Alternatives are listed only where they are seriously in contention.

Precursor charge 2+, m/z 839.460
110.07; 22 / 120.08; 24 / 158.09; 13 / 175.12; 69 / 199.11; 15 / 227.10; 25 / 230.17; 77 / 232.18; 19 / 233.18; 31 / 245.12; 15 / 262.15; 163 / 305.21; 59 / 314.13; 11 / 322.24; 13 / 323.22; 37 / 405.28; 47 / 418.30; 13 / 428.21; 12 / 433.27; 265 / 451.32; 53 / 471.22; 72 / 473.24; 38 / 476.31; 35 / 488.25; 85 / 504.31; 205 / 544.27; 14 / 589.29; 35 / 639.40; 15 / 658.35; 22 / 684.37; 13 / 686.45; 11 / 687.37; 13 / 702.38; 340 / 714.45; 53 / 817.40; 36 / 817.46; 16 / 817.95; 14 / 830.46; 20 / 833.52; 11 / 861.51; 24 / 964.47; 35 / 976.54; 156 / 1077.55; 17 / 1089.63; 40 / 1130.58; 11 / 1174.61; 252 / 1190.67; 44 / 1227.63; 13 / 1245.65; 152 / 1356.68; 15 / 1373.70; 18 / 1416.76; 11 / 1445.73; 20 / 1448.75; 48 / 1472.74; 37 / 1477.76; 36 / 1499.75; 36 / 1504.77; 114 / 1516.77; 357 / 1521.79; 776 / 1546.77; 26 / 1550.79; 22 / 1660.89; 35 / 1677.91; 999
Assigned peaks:
imm(F)	120.08
y(1)-NH3+	158.09
y(1)+	175.12
internal TP	199.11
internal PE	227.10
y(2)-NH3+	245.12
y(2)+	262.15
cleaved tag	305.21
internal PES	314.13
a(1)+	405.28
b(1)+	433.27
y(4)-NH3+	471.22
internal PLFD	473.24
a(2)+	476.31
y(4)+	488.25
b(2)+	504.31
y(5)+	589.29
y(6)-H2O+	684.37
a(4)+	686.45
internal PLFDIT	687.37
y(6)+	702.38
b(4)+	714.45
y(7)+	817.40
prec-H2O++	830.46
a(5)+	833.52
b(5)+	861.51
y(8)+	964.47
b(6)+	976.54
y(9)+	1077.55
b(7)+	1089.63
y(10)+	1174.61
b(8)+	1190.67
y(11)-H2O+	1227.63
y(11)+	1245.65
b(10)+	1416.76
prec+	1677.91
Putative peptide: (+304.21)-QAPLFDITPESR
Estimated confidence: 99%
Modifications: a TMTpro tag on the N-terminus
Calculated mass: 1676.9058 Da
Backbone bonds with an ion: 10 of 11
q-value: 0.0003
Organism: Python bivittatus
Stretches of unproven order: P9-E10

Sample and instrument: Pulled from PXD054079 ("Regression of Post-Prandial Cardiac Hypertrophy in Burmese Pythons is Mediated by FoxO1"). Taxonomy: Python bivittatus. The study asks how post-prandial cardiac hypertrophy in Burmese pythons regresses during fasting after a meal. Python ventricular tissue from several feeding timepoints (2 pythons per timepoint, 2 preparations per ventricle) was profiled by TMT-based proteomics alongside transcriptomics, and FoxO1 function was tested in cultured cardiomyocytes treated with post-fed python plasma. Sample details: material: heart ventricle tissue; mixed: pooled feeding timepoints (TMT multiplex). Proteolytic enzyme: trypsin. Measurements were performed with Q Exactive HF-X as the instrument. Note that fragments of known charge are reported as if singly charged.